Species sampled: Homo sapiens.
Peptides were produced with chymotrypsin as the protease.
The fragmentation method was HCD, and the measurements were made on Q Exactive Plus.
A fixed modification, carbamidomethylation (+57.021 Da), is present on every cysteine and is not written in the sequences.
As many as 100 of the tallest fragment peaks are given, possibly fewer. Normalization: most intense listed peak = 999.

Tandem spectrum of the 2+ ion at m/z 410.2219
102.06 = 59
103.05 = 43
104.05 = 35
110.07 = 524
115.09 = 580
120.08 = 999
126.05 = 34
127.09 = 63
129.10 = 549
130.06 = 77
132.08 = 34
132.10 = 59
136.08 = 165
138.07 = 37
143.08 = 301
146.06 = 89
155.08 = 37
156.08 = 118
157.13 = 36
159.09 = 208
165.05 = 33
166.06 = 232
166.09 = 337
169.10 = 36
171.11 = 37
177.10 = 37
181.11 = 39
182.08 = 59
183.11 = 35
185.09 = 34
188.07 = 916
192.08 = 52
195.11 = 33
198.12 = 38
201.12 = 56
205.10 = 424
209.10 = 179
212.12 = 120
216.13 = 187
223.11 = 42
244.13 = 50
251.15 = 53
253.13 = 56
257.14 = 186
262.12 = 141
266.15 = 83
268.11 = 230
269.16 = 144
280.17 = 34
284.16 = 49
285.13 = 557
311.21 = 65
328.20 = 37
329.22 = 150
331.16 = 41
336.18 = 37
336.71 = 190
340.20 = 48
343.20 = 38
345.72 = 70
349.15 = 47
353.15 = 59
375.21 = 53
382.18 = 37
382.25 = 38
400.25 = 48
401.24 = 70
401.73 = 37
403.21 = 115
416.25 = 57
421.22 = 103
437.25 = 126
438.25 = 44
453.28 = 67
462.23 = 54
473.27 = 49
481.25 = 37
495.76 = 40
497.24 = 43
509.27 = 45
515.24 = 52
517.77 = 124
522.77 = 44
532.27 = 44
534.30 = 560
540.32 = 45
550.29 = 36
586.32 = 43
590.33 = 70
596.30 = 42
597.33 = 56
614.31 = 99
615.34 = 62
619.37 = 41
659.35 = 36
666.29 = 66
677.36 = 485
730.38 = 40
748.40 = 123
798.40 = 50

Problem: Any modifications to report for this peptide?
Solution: Negative.

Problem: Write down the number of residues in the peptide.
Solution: Its length is 8 residues.

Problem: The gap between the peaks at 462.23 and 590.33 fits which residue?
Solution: It works out to 128.10, which fits lysine (K) (residue mass 128.09).

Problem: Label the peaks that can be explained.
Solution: 205.10 is y(1) | 262.12 is y(2) | 349.15 is y(3) | 462.23 is y(4) | 590.33 is y(5) | 677.36 is y(6) | 748.40 is y(7) | 143.08 is b(2) | 659.35 is y(6)-18 | 730.38 is y(7)-18 | 340.20 is b(4)-18 | 453.28 is b(5)-18 | 115.09 is a(2) | 311.21 is internal SKI-18 | 329.22 is internal SKI | 400.25 is internal ASKI | 416.25 is internal SKIS | 159.09 is imm W

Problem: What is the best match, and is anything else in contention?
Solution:
* AASKISGW - 99%

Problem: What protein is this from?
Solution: Protein NDRG1 (NDRG1, Q92597), residues 176 to 183.

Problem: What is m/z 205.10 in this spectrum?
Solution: Peak m/z 205.10 -> y(1): the last residue (W), charge 1+.